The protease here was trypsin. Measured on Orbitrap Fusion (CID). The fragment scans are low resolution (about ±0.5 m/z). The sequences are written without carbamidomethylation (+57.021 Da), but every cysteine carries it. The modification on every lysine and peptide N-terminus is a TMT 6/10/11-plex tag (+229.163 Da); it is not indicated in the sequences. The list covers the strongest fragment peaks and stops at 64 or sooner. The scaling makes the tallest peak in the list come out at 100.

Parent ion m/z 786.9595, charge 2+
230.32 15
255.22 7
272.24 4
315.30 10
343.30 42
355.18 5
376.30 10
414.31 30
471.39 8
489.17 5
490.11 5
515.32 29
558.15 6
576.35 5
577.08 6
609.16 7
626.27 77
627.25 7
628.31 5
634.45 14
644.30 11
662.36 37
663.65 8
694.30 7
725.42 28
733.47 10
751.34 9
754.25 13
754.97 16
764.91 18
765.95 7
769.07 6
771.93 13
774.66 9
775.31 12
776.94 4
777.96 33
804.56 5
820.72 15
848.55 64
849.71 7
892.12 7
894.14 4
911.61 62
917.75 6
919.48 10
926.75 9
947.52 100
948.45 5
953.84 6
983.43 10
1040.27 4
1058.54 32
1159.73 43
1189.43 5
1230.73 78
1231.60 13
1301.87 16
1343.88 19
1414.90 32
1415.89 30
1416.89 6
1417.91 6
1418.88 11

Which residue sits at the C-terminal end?
Arginine (R).

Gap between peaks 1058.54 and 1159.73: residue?
That is a gap of 101.19, so it matches threonine (T) (residue mass 101.05).

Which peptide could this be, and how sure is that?
LATFWVPSGLPR - confident, 99%

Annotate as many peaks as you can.
947.52 → b6
1230.73 → y11
626.27 → y6
848.55 → b5
911.61 → y8
1159.73 → y10
343.30 → b1
662.36 → b4
777.96 → precursor-H2O++
1058.54 → y9
414.31 → b2
515.32 → b3
725.42 → y7
1301.87 → b10
634.45 → a4
1231.60 → y11 isotope
644.30 → b4-H2O
919.48 → a6
315.30 → a1
849.71 → b5 isotope
255.22 → y2-NH3
627.25 → y6 isotope
948.45 → b6 isotope
272.24 → y2